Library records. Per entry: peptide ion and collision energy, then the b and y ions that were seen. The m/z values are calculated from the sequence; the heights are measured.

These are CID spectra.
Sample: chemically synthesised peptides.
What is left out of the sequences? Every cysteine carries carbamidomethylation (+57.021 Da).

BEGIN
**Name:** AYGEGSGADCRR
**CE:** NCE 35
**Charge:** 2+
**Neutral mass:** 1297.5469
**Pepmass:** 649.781
mz|relative abundance %|Ion
235.108|2.0|b2
292.129|2.7|b3
331.220|4.5|y2
367.672|2.3|y6²⁺
411.188|0.3|y7²⁺
421.172|1.1|b4
439.698|20.8|y8²⁺
478.193|0.9|b5
491.251|100.0|y3
504.220|0.3|y9²⁺
532.731|12.5|y10²⁺
562.725|0.7|b11²⁺
606.278|6.3|y4
614.262|4.5|y11²⁺
693.284|5.2|b8
734.336|3.5|y6
808.311|39.7|b9
821.368|2.9|y7
878.390|2.3|y8
968.341|1.8|b10
1007.432|1.2|y9
1064.454|3.4|y10
1124.443|3.9|b11
END

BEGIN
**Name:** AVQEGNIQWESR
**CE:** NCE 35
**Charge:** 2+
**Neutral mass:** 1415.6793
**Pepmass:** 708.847
mz|relative abundance %|Ion
262.151|20.1|y2
299.171|8.8|b3
391.194|28.0|y3
409.711|0.8|y6²⁺
428.214|14.6|b4
485.235|6.9|b5
495.244|1.3|y8²⁺
577.273|69.2|y4
599.278|8.9|b6
623.794|100.0|y10²⁺
673.328|7.3|y11²⁺
705.331|0.2|y5
712.362|2.5|b7
818.416|21.9|y6
840.421|28.2|b8
932.458|19.2|y7
989.480|53.4|y8
1026.500|13.7|b9
1118.522|38.7|y9
1155.543|17.9|b10
1242.575|4.5|b11
1246.581|5.1|y10
END

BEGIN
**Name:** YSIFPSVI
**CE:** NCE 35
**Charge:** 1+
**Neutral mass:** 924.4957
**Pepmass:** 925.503
mz|relative abundance %|Ion
318.202|0.2|y3
364.187|1.8|b3
415.255|70.1|y4
511.255|3.4|b4
562.324|24.9|y5
608.308|2.5|b5
675.408|6.0|y6
695.340|5.9|b6
762.440|0.1|y7
794.408|100.0|b7
END

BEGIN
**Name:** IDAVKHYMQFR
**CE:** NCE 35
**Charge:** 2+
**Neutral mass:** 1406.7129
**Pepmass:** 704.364
mz|relative abundance %|Ion
229.118|7.0|b2
264.163|0.2|b5²⁺
300.155|16.6|b3
322.187|2.7|y2
332.692|0.2|b6²⁺
399.224|10.2|b4
414.224|0.8|b7²⁺
441.208|8.2|y6²⁺
450.246|4.5|y3
505.255|8.8|y7²⁺
527.319|2.6|b5
543.774|0.8|b9²⁺
554.790|7.9|y8²⁺
581.286|12.4|y4
590.308|61.8|y9²⁺
617.308|2.8|b10²⁺
647.822|13.7|y10²⁺
664.378|8.4|b6
744.350|36.1|y5
827.441|4.8|b7
881.409|100.0|y6
958.482|2.7|b8
1009.504|25.2|y7
1086.540|3.8|b9
1108.572|2.1|y8
1179.609|1.2|y9
1233.609|4.1|b10
1294.636|0.3|y10
END

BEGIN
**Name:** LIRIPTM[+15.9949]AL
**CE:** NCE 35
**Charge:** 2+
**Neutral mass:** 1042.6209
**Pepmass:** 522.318
mz|relative abundance %|Ion
203.139|7.8|y2
227.175|3.4|b2
248.684|0.1|b4²⁺
297.210|0.2|b5²⁺
350.174|3.3|y3
383.277|14.3|b3
409.234|1.2|y7²⁺
421.252|13.0|b7²⁺
451.222|1.4|y4
456.770|100.0|b8²⁺
465.776|5.9|y8²⁺
496.361|25.1|b4
548.275|21.6|y5
593.413|1.5|b5
661.359|16.0|y6
694.461|3.9|b6
817.460|16.4|y7
841.496|19.9|b7
912.534|6.0|b8
930.544|1.6|y8
END

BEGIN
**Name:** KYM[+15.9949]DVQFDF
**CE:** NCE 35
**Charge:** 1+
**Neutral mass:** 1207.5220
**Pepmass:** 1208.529
mz|relative abundance %|Ion
428.182|0.6|y3
439.201|6.1|b3
554.228|16.9|b4
556.240|6.0|y4
653.296|30.8|b5
655.309|1.3|y5
770.336|1.0|y6
781.355|20.5|b6
917.371|4.0|y7
928.423|35.0|b7
1043.450|100.0|b8
1080.434|9.7|y8
END

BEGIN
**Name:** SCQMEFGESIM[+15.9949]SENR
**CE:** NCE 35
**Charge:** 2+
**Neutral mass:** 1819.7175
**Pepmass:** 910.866
mz|relative abundance %|Ion
248.070|0.1|b2
289.162|6.0|y2
376.129|8.0|b3
418.204|4.2|y3
426.698|0.1|y7²⁺
491.219|1.1|y8²⁺
505.237|29.6|y4
507.169|11.9|b4
593.264|0.6|y10²⁺
636.212|21.5|b5
652.272|52.5|y5
723.305|1.8|y12²⁺
765.356|33.2|y6
783.280|26.1|b6
787.335|21.9|y13²⁺
840.302|7.0|b7
852.388|77.5|y7
867.350|5.7|y14²⁺
969.344|35.5|b8
981.431|17.3|y8
1038.452|100.0|y9
1056.376|9.4|b9
1169.460|10.5|b10
1185.521|70.6|y10
1314.563|27.2|y11
1316.496|18.5|b11
1403.528|2.9|b12
1445.604|15.2|y12
1532.570|6.4|b13
1573.662|4.1|y13
1646.613|4.0|b14
END

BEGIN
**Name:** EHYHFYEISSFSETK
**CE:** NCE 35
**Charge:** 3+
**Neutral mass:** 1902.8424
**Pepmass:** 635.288
mz|relative abundance %|Ion
248.160|6.7|y2
267.109|1.9|b2
284.119|0.9|b4²⁺
306.155|0.9|y5²⁺
349.671|1.2|y6²⁺
357.653|2.1|b5²⁺
377.203|3.0|y3
393.187|4.3|y7²⁺
430.172|9.3|b3
439.185|13.3|b6²⁺
449.729|5.8|y8²⁺
464.235|16.8|y4
503.706|38.9|b7²⁺
514.251|1.2|y9²⁺
560.248|56.3|b8²⁺
567.231|4.6|b4
595.782|6.1|y10²⁺
603.764|35.8|b9²⁺
611.304|33.7|y5
647.280|3.0|b10²⁺
669.317|2.9|y11²⁺
698.336|54.3|y6
714.299|5.9|b5
720.815|2.4|b11²⁺
737.846|4.3|y12²⁺
764.331|3.0|b12²⁺
785.368|100.0|y7
819.378|21.4|y13²⁺
828.852|4.9|b13²⁺
877.363|4.7|b6
879.376|5.6|b14²⁺
887.907|1.0|y14²⁺
898.452|24.9|y8
1006.405|17.7|b7
1027.494|16.2|y9
1119.489|4.6|b8
1190.558|1.9|y10
1206.521|0.4|b9
1293.553|0.2|b10
1337.626|0.5|y11
END

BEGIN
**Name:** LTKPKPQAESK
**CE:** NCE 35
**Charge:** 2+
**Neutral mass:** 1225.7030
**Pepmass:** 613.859
mz|relative abundance %|Ion
215.139|1.2|b2
234.145|9.6|y2
281.645|1.0|y5²⁺
284.694|0.4|b5²⁺
333.221|0.8|b6²⁺
343.234|4.6|b3
363.187|2.8|y3
394.219|0.4|y7²⁺
397.250|0.5|b7²⁺
434.225|5.8|y4
440.287|3.5|b4
442.745|2.1|y8²⁺
497.290|7.7|b9²⁺
506.793|40.2|y9²⁺
540.806|9.4|b10²⁺
557.317|22.4|y10²⁺
562.283|7.1|y5
568.382|9.8|b5
659.336|23.9|y6
665.434|0.8|b6
787.431|5.2|y7
793.493|2.9|b7
864.530|1.8|b8
884.484|100.0|y8
993.573|33.7|b9
1012.579|4.8|y9
1080.605|9.3|b10
1113.626|2.0|y10
END